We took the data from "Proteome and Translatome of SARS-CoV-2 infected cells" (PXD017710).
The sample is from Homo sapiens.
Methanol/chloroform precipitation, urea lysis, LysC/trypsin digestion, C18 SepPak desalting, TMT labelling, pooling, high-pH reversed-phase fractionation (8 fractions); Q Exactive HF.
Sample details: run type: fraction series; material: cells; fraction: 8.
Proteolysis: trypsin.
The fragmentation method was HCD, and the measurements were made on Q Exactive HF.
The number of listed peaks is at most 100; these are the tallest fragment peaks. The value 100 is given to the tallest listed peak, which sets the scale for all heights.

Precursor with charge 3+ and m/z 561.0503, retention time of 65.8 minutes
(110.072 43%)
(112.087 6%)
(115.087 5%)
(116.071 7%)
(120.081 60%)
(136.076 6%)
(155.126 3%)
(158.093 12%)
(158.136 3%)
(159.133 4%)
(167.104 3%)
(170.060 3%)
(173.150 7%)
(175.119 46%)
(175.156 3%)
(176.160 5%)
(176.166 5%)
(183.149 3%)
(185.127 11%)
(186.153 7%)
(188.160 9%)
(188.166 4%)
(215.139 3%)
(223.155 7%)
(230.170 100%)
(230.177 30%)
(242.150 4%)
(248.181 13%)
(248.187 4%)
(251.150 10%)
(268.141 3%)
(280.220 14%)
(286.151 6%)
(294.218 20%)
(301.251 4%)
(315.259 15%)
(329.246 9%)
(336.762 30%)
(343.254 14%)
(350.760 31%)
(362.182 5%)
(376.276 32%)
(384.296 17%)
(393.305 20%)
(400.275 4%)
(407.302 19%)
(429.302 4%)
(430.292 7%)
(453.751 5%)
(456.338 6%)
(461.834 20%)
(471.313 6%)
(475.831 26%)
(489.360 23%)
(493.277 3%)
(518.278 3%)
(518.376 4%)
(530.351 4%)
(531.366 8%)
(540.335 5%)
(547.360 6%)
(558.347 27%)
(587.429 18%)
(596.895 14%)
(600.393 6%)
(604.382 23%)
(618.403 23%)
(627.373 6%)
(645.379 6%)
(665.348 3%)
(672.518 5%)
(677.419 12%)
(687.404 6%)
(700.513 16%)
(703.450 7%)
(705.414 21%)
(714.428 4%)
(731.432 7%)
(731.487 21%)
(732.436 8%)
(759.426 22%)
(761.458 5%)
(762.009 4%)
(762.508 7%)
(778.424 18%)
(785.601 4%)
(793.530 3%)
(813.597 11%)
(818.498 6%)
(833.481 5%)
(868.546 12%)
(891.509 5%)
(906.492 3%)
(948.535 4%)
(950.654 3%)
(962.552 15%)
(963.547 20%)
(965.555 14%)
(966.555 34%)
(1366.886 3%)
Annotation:
y1 +K[TMT6plex]	376.276
y2 +I	489.360
y3 +E	618.403
y4 +L	731.487
y5 +H	868.546
b1 +[TMT6plex]-K[TMT6plex]	587.429
b1 2+	294.218
b2 +L	700.513
b2 2+	350.760
b3 +I	813.597
b3 2+	407.302
b4 +H	950.654
b4 2+	475.831
b6 2+ +LE	596.895
y3-H2O	600.393
a2	672.518
a3	785.601
int IHLE	493.277
imm H	110.072
cleaved tag	230.170
Peptide: [TMT6plex]-K[TMT6plex]LIHLEIK[TMT6plex] (99%)
Mods: a TMT 6/10/11-plex tag on the N-terminus, a TMT 6/10/11-plex tag on K1 and a TMT 6/10/11-plex tag on K8; Molecular formula: C71[13C]12H144N15[15N]3O17; Share of listed intensity explained: 35%; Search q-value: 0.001; Observed mass: 1680.129 Da